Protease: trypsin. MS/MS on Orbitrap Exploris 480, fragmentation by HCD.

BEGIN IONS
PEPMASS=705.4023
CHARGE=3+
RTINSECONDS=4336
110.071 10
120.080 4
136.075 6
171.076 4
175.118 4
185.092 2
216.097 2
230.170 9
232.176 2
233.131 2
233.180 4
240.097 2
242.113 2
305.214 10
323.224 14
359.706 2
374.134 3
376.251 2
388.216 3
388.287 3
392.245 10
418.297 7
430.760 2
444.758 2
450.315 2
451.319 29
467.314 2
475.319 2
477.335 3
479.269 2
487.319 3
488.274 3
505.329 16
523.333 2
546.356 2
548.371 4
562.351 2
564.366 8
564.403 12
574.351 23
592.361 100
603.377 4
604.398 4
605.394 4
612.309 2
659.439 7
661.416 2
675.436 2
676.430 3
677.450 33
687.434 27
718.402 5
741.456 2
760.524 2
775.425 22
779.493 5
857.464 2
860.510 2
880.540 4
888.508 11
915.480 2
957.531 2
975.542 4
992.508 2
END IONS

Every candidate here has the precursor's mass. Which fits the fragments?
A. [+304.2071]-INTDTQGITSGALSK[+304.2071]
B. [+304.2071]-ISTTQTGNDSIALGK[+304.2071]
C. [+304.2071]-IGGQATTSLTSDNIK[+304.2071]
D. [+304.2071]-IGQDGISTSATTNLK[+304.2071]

D
Totals of matched b and y ions: 3 for A, 3 for B, 4 for C and 11 for D.

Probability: 99%
Fragment matches:
305.214 intact tag
418.297 b(1)
451.319 y(1)
475.319 b(2)
564.403 y(2)
603.377 b(3)
661.416 y(3)-NH3
718.402 b(4)
775.425 b(5)
779.493 y(4)
860.510 a(6)
880.540 y(5)
888.508 b(6)
957.531 b(7)-H2O
975.542 b(7)